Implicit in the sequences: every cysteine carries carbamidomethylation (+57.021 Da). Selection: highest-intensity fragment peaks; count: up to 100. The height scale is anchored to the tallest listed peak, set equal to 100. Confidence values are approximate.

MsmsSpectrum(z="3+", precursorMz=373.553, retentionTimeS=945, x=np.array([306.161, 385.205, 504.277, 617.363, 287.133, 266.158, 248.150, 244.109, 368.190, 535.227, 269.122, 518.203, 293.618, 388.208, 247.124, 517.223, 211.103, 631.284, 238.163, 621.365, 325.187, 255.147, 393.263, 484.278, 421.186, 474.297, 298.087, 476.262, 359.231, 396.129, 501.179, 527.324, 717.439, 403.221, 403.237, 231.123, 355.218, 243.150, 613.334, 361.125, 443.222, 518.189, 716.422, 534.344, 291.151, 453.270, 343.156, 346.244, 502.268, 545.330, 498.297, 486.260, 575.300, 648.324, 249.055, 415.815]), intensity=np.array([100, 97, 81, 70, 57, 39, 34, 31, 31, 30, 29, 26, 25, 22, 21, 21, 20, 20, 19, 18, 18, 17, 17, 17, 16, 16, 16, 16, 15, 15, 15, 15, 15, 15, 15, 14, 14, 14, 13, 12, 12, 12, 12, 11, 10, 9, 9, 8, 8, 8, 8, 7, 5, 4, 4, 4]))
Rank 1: HKHVLTVER 0.99
PTMs: none; Elemental formula: C49H83N17O13; Calculated monoisotopic mass: 1117.6356 Da; Intensity explained: 23%; Backbone bonds with an ion: 4 of 8; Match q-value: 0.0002; Protein: Tryptophan 2,3-dioxygenase (kynA, Q9A4E8); Residues: 219-227; Species: Caulobacter vibrioides; Observed mass: 1117.637 Da
Annotated peaks: y4 (504.277), y5 +L (617.363), b3 +HKH (403.221), b6 +VLT (716.422), y2-NH3 (287.133), b2-H2O (248.150), b4-H2O (484.278)

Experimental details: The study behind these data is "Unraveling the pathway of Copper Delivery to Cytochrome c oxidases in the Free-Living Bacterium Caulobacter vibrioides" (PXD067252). The sample derives from Caulobacter vibrioides NA1000. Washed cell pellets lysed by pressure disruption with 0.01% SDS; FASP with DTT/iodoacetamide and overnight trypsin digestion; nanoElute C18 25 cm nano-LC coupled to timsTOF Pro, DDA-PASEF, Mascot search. Recorded for this sample: strain: NA1000; material: whole cells. Protease used: trypsin. Mass spectrometer: timsTOF Pro.